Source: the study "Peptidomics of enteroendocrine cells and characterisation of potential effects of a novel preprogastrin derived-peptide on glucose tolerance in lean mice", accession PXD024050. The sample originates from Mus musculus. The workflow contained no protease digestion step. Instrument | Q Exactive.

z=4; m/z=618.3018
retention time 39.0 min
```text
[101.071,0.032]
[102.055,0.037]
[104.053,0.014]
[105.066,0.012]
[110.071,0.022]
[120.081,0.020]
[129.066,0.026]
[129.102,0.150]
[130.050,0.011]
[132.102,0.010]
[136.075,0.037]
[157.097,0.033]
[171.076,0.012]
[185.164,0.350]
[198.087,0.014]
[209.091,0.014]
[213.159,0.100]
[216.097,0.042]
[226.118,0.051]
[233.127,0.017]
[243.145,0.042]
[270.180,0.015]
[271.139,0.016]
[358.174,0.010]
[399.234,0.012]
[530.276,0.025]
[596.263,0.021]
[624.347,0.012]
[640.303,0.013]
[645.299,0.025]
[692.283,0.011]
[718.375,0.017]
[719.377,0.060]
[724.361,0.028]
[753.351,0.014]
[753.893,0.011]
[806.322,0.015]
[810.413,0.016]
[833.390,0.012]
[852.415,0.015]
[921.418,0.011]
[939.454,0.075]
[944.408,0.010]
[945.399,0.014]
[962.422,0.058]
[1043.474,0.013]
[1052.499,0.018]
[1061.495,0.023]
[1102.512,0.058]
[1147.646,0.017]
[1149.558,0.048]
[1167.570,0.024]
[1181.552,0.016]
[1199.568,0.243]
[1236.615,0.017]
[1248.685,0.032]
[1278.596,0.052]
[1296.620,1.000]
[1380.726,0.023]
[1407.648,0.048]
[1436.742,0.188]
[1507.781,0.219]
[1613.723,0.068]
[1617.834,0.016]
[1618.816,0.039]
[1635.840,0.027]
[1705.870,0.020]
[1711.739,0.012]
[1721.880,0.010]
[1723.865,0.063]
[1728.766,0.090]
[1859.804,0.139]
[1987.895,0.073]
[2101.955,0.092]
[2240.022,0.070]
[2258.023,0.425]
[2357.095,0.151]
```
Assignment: IVGVNKMDSTEPPYSQKRYEE, probability 99%
Modified residues: none
Elemental formula: C107H168N28O37S
Precursor mass error: -2.6 ppm
Backbone bonds with an ion: 15 of 20
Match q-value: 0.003
Source protein: Elongation factor 1-alpha 1 (Eef1a1, P10126)
Location: 149-169
Order taken from the database: S9-E11, R18-E21
Fragment ions:
596.263 → y4
724.361 → y5
852.415 → y6
939.454 → y7
1102.512 → y8
1199.568 → y9
1296.620 → y10
1613.723 → y13
1728.766 → y14
1859.804 → y15
1987.895 → y16
2101.955 → y17
2258.023 → y19
753.351 → y19^3+
2357.095 → y20
213.159 → b2
270.180 → b3
130.050 → y1-18
1181.552 → y9-18
1278.596 → y10-18
640.303 → y10-17^2+
1407.648 → y11-18
1711.739 → y14-17
2240.022 → y19-18
185.164 → a2
129.102 → internal-VG-28
157.097 → internal-VG
198.087 → internal-SQ-18
216.097 → internal-SQ
243.145 → internal-NK
271.139 → internal-GVN
358.174 → internal-PPY
399.234 → internal-GVNK
101.071 → Imm-Q
102.055 → Imm-E
104.053 → Imm-M
136.075 → Imm-Y